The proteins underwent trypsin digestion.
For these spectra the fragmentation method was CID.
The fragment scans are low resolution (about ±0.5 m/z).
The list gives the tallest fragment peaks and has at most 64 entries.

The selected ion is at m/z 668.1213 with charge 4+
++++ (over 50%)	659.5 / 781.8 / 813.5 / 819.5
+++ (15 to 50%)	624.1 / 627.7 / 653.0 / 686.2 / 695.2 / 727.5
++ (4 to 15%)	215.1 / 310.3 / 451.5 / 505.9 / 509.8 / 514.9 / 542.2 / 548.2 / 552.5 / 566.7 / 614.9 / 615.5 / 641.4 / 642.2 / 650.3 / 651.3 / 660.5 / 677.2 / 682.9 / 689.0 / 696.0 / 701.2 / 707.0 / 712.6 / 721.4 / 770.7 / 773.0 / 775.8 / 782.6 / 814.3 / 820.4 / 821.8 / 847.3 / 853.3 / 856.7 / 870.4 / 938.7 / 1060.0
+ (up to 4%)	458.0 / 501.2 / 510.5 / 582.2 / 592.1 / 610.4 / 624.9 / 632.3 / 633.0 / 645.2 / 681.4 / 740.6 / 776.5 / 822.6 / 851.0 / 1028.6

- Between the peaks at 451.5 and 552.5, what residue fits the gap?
  The step is 101.0; threonine (T) has residue mass 101.0 and matches it.

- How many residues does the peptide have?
  It has 22 residues.

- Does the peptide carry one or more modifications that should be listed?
  Yes, the peptide has a TMTpro tag on K22.

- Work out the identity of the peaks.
  451.5 is y1, 552.5 is y2, 681.4 is y3, 624.1 is y8^2+, 659.5 is y9^2+, 695.2 is y10^2+, 773.0 is y12^2+, 821.8 is y13^2+, 548.2 is y13^3+, 627.7 is y15^3+, 651.3 is y16^3+, 689.0 is y17^3+, 727.5 is y18^3+, 781.8 is y19^3+, 819.5 is y20^3+, 215.1 is b2, 1028.6 is b9, 641.4 is b12^2+, 712.6 is b14^2+, 938.7 is b18^2+, 707.0 is b20^3+, 776.5 is y4-18, 310.3 is b3-18

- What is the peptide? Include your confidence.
  LTLYDIAHTPGVAADLSHIETK(tmtpro) (confidence 99%)

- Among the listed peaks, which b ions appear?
  b2, b9, b12, b14, b18 and b20.

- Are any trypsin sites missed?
  There are none.